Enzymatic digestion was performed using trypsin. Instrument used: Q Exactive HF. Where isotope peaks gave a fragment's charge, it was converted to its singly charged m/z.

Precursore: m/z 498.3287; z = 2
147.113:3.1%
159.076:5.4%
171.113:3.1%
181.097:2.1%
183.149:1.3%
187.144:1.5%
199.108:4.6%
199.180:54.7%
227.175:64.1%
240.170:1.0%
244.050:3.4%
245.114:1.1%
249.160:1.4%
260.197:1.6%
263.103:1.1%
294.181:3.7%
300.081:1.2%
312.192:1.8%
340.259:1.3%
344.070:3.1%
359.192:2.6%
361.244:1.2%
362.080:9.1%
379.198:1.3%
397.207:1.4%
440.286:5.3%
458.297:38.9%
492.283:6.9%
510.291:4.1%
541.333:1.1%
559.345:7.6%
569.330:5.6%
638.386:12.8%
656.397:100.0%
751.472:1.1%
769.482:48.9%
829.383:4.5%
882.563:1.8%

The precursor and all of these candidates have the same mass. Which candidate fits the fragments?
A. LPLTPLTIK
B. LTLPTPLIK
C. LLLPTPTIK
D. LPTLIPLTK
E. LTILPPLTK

C = LLLPTPTIK. Count the b and y ions that match: 4 for A, 3 for B, 10 for C, 5 for D and 4 for E.

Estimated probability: 99%
Labelled peaks: 147.113 (y1), 171.113 (int PT-CO), 181.097 (int PT-H2O), 199.108 (int PT), 199.180 (a2), 227.175 (b2), 260.197 (y2), 294.181 (int LPT-H2O), 312.192 (int LPT), 340.259 (b3), 361.244 (y3), 397.207 (int PTPT), 440.286 (y4-H2O), 458.297 (y4), 510.291 (int PTPTI), 541.333 (y5-H2O), 559.345 (y5), 638.386 (y6-H2O), 656.397 (y6), 751.472 (y7-H2O), 769.482 (y7), 882.563 (y8)